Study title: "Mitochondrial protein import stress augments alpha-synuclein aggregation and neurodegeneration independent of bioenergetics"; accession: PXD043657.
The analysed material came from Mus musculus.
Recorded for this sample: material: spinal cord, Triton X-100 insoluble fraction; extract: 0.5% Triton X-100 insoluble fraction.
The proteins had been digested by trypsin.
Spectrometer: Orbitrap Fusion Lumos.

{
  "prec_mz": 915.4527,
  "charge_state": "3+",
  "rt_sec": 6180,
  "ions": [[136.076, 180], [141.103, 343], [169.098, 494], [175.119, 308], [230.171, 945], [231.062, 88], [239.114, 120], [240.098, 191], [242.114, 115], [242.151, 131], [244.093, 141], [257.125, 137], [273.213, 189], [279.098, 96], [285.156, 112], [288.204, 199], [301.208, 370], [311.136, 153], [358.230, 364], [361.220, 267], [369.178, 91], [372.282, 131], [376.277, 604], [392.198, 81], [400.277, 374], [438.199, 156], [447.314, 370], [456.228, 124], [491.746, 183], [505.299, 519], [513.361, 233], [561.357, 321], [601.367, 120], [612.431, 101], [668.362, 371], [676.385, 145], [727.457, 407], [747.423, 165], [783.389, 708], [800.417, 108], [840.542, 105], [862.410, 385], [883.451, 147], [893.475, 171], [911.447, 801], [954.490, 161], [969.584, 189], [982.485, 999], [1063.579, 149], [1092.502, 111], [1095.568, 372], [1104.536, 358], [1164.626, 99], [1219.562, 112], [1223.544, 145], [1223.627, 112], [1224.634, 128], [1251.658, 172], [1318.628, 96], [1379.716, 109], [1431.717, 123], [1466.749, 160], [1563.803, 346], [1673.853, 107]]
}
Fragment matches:
- y1, 376.277
- y2, 447.314
- y3, 561.357
- y4, 676.385
- y5, 747.423
- y8, 1092.502
- y9, 1223.544
- b1, 358.230
- b2, 505.299
- b3, 668.362
- b4, 783.389
- b5, 911.447
- b6, 982.485
- b7, 1095.568
- b8, 1223.627
- a5, 883.451
- a6, 954.490
- Imm-Y, 136.076
- cleaved tag, 230.171
- b8 iso1, 1224.634
Plausible peptides:
  [TMT6plex]-QFYDQALQQAVMDDDAN[Deamidated]NAK[TMT6plex] - 95%
  [TMT6plex]-QFYDQALQQAVMDDDANN[Deamidated]AK[TMT6plex] - 5%
The fragments leave the site open.
Molecular formula: C112[13C]8H184N28[15N]2O41S
Monoisotopic mass: 2743.3165 Da
Precursor mass error: +7.2 ppm
Matched intensity: 48%
Bonds covered: 15 of 19
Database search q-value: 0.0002
Protein's organism: Mus musculus
Measured neutral mass: 2743.336 Da
Residues whose order the peaks leave open: Q9-V11